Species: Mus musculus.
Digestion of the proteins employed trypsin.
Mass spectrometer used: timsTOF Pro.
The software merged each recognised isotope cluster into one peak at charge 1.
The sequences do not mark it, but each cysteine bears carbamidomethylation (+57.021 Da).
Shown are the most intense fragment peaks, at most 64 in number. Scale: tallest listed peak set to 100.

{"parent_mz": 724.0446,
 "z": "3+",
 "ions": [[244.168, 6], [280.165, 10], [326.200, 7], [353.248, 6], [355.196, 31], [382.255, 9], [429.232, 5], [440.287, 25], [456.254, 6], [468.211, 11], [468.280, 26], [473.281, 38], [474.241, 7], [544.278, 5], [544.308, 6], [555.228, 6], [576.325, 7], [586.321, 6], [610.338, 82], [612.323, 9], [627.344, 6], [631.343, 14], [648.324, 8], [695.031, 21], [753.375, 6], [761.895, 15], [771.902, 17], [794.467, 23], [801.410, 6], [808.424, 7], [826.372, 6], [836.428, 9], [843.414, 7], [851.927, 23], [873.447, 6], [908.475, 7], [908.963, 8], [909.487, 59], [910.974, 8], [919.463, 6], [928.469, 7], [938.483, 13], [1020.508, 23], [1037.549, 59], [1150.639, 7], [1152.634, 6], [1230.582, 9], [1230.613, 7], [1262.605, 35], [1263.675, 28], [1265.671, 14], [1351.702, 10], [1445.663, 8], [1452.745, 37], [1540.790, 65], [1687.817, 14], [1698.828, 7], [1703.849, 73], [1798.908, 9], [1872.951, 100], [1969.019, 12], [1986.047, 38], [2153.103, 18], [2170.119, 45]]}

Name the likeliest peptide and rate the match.
SPIGLYSTSNIQDALHGQLR
Estimated confidence: 0.99
Could also be: none found

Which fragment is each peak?
| m/z | ion |
|---|---|
| 473.281 | y4 |
| 610.338 | y5 |
| 794.467 | y7 |
| 909.487 | y8 |
| 1037.549 | y9 |
| 1150.639 | y10 |
| 1351.702 | y12 |
| 1452.745 | y13 |
| 851.927 | y15++ |
| 908.475 | y16++ |
| 1872.951 | y17 |
| 1986.047 | y18 |
| 695.031 | y19+++ |
| 355.196 | b4 |
| 468.280 | b5 |
| 631.343 | b6 |
| 1020.508 | b10 |
| 456.254 | y4-NH3 |
| 761.895 | y14-NH3++ |
| 843.414 | y15-NH3++ |
| 1798.908 | y16-NH3 |
| 928.469 | y17-NH3++ |
| 1969.019 | y18-NH3 |
| 280.165 | b3-H2O |
| 801.410 | b8-H2O |
| 440.287 | a5 |
| 2170.119 | p |
| 544.308 | internal-PIGLY |